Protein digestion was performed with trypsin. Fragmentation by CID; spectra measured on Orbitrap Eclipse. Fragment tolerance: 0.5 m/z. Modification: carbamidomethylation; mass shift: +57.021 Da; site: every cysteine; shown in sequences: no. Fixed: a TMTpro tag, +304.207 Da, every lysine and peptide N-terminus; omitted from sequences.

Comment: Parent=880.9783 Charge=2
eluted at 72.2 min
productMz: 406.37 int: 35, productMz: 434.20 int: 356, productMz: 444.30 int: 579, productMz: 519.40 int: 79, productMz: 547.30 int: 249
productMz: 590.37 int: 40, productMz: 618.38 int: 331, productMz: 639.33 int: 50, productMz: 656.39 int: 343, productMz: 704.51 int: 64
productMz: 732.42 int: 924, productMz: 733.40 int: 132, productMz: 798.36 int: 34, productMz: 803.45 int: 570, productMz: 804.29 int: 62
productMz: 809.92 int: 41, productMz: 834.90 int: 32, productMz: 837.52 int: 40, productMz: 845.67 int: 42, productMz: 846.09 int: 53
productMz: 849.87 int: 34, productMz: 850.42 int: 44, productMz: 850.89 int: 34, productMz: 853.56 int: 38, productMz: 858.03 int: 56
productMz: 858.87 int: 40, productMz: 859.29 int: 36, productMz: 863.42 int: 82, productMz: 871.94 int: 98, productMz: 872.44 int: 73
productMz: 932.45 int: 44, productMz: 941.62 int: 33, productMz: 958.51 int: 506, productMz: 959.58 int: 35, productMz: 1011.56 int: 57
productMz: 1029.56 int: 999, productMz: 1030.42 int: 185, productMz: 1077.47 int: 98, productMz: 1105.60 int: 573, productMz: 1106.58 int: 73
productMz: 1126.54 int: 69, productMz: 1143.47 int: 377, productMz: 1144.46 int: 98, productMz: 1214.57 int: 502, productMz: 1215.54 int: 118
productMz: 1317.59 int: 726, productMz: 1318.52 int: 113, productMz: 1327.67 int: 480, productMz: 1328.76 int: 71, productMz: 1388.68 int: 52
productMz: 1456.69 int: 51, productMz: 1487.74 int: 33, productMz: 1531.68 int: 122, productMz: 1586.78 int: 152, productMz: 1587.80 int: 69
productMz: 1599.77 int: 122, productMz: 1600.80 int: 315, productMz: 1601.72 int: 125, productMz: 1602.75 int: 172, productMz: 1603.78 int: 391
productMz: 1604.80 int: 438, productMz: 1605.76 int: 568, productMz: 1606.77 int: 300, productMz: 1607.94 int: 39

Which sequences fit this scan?
EIANPEFPDAVVR
Conf.: firm
Also possible: -

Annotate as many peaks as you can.
406.37 a1, 434.20 b1, 444.30 y4, 519.40 a2, 547.30 b2, 590.37 a3, 618.38 b3, 639.33 y6-NH3, 656.39 y6, 704.51 a4, 732.42 b4, 733.40 b4 isotope, 803.45 y7, 804.29 y7 isotope, 871.94 precursor-H2O++, 932.45 y8, 941.62 b6-NH3, 958.51 b6, 959.58 b6 isotope, 1011.56 y9-H2O, 1029.56 y9, 1030.42 y9 isotope, 1105.60 b7, 1106.58 b7 isotope, 1126.54 y10-NH3, 1143.47 y10, 1144.46 y10 isotope, 1214.57 y11, 1215.54 y11 isotope, 1317.59 b9, 1318.52 b9 isotope, 1327.67 y12, 1328.76 y12 isotope, 1388.68 b10, 1487.74 b11, 1586.78 b12, 1587.80 b12 isotope

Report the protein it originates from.
Aldehyde dehydrogenase, PaaZ (KY5_4116c, A0A291QCD0), residues 422 to 434.

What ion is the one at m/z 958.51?
The peak at m/z 958.51 is assigned to b6, which represents the first 6 residues (EIANPE), charge 1+.

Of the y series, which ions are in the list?
y4, y6, y7, y8, y9, y10, y11 and y12.

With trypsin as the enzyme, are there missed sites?
No site was missed.